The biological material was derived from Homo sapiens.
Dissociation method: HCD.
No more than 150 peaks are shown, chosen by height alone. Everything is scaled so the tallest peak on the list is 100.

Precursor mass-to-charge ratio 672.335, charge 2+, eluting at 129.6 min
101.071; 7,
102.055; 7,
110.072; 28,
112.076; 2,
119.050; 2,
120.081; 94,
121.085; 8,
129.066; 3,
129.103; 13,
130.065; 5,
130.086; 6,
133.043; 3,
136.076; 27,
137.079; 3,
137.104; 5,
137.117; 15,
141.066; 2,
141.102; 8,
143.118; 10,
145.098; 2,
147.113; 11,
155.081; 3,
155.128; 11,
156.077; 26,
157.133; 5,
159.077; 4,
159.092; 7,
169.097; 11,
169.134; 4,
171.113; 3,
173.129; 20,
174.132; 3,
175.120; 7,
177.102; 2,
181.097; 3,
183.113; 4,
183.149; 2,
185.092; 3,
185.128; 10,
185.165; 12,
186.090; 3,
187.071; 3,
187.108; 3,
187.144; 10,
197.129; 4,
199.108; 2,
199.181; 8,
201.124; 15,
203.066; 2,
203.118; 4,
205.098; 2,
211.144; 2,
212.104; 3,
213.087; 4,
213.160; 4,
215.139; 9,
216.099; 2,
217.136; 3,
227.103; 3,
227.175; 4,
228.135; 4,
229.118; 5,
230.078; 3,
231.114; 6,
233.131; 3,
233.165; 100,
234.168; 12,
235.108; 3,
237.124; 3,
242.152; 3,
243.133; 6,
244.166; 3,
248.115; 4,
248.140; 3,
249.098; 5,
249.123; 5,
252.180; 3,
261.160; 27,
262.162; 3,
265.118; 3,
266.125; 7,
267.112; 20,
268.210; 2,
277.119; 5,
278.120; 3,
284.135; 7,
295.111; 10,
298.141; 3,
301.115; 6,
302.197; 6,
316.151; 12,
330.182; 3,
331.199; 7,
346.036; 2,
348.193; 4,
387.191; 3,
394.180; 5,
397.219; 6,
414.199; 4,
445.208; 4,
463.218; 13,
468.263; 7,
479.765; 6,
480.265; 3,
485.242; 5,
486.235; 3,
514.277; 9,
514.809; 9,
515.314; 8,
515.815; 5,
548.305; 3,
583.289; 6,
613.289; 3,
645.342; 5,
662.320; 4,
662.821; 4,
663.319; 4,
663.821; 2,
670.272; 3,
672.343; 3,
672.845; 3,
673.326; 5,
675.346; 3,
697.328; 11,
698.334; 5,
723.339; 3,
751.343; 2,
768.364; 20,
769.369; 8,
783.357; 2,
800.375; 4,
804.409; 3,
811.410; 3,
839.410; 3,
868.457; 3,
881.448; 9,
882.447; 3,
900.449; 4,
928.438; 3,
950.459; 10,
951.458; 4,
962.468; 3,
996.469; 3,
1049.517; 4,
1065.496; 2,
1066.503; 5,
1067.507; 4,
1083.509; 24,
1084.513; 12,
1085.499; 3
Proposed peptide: FISDIANDALQH 0.99
Calculated mass: 1342.6517 Da; Share of listed intensity explained: 54%; From protein: Transcription initiation factor TFIID subunit 10 (TAF10, Q12962); Protein positions: 162-173; Precursor neutral mass: 1342.655 Da
Identified fragments: 233.165 -> a2, 120.081 -> imm(F), 110.072 -> imm(H), 261.160 -> b2, 156.077 -> y1, 1083.509 -> y10, 173.129 -> internal-IS-CO, 768.364 -> y7, 267.112 -> y2-NH3, 201.124 -> internal-IS, 463.218 -> b4, 234.168 -> a2 13C, 1084.513 -> y10 13C, 316.151 -> internal-ISD, 697.328 -> y6, 185.128 -> internal-IA, 881.448 -> y8, 121.085 -> imm(F) 13C, 769.369 -> y7 13C, 101.071 -> imm(Q), 468.263 -> y4, 284.135 -> y2, 266.125 -> y2-H2O, 397.219 -> y3, 301.115 -> internal-AND, 583.289 -> y5, 698.334 -> y6 13C, 229.118 -> internal-DI, 157.133 -> internal-IA-CO, 414.199 -> internal-DIAN, 183.113 -> internal-IS-H2O, 348.193 -> b3, 159.077 -> internal-DA-CO, 445.208 -> b4-H2O, 330.182 -> b3-H2O, 882.447 -> y8 13C, 996.469 -> y9, 262.162 -> b2 13C, 230.078 -> internal-ND, 242.152 -> internal-LQ, 298.141 -> internal-ISD-H2O, 387.191 -> internal-SDIA, 187.071 -> internal-DA, 174.132 -> internal-IS-CO 13C, 203.066 -> internal-SD, 751.343 -> y7-NH3, 1065.496 -> y10-H2O